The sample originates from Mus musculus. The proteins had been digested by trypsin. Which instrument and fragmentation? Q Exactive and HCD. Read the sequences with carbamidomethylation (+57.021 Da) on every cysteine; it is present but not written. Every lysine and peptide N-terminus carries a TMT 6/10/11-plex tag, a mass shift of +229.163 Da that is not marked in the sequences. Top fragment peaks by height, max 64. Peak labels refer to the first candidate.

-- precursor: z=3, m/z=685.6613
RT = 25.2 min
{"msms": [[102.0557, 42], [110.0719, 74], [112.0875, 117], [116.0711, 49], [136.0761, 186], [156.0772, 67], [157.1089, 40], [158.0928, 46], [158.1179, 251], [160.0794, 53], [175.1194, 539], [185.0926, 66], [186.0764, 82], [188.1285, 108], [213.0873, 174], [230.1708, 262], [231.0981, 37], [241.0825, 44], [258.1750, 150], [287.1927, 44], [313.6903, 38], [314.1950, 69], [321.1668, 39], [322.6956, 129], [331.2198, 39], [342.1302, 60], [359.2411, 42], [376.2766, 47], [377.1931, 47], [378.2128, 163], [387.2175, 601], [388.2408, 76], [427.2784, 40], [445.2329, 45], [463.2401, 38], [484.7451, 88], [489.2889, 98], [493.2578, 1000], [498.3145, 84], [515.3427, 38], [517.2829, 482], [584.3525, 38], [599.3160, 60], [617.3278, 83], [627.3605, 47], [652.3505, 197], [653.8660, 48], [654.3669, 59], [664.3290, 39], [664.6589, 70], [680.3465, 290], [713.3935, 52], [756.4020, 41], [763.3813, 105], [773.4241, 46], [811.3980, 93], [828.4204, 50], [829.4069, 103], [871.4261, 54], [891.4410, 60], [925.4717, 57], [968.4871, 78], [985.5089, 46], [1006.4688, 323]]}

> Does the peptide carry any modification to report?
Yes, oxidation on M5.

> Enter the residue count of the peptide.
The peptide is 15 residues long.

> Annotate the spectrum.
102.06 [E immonium], 112.09 [R-NH3 immonium], 136.08 [Y immonium], 157.11 [y1-H2O], 158.09 [y1-NH3], 175.12 [y1], 185.09 [internal DP-CO], 213.09 [internal DP], 230.17 [whole tag], 231.10 [internal TE], 258.18 [y4^2], 287.19 [b1], 313.69 [y5-H2O^2], 314.20 [y2-NH3], 322.70 [y5^2], 331.22 [y2], 342.13 [internal PDE], 378.21 [y6-H2O^2], 387.22 [y6^2], 388.24 [b2], 427.28 [y3-NH3], 484.75 [y8-NH3^2], 489.29 [a3], 493.26 [y8^2], 498.31 [y4-NH3], 515.34 [y4], 517.28 [b3], 627.36 [y5-NH3], 652.35 [a4], 664.33 [prec-CH4SO^3], 664.66 [prec-CH4SO^3+i], 680.35 [b4], 756.40 [y6-NH3], 763.38 [b5-CH4SO], 773.42 [y6], 871.43 [y7-NH3], 891.44 [b6-CH4SO], 968.49 [y8-NH3], 985.51 [y8], 1006.47 [b7-CH4SO]

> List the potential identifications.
{"GTEYM(+15.99)QDPDEEALRR": 0.99}

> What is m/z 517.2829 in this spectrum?
Ion b3 is the peak at m/z 517.2829: the first 3 residues (GTE), charge 1+.

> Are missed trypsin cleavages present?
1 skipped, after R14.